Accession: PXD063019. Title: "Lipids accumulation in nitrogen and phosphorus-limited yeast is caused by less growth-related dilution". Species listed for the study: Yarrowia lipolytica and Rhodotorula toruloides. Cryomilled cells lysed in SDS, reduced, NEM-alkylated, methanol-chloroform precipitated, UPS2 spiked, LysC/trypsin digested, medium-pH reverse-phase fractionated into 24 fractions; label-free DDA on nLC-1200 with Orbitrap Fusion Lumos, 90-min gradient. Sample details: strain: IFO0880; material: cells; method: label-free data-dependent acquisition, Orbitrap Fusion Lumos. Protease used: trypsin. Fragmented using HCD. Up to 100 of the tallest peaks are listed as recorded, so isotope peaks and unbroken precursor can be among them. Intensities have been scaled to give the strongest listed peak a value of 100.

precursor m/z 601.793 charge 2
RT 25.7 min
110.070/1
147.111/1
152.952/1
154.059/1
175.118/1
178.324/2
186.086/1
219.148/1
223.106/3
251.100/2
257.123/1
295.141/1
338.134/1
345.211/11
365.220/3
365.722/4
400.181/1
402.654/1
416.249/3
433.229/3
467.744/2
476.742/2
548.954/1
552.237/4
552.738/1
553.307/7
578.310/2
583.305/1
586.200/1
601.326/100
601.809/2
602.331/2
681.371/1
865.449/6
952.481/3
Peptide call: SYSPSQPPSPR [0.99]
Modified residues: none
Elemental formula: C52H79N15O18
Matched intensity: 18%
Bonds covered: 5 of 10
Measured neutral mass: 1201.571 Da
Peak labels: 553.307 = y5, 865.449 = y8, 223.106 = a2, 952.481 = y9, 433.229 = y8(2+), 251.100 = b2, 476.742 = y9(2+), 467.744 = y9-H2O(2+), 400.181 = SPSQ internal, 338.134 = b3, 681.371 = y6, 175.118 = y1